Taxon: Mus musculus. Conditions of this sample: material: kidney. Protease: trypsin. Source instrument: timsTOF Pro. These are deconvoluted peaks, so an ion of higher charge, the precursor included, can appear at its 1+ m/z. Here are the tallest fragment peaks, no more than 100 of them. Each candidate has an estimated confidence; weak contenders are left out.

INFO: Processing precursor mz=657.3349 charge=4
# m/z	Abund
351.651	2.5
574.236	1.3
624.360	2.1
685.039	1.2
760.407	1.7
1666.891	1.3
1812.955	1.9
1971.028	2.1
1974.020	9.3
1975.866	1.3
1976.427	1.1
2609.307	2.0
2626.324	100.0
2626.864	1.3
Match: HPDSHQLFIGNLPHEVDK[+86.0368]SELK
Reliability: very low, 20%
Also possible: HPDSHQLFIGNLPHEVDKSELK[+86.0368], very low, 10%; none of these, medium, 70%
Same sequence; the site is what is uncertain.
What each peak is (first sequence): 685.039 = y17^3+ | 574.236 = b5 | 351.651 = b6^2+ | 2626.324 = p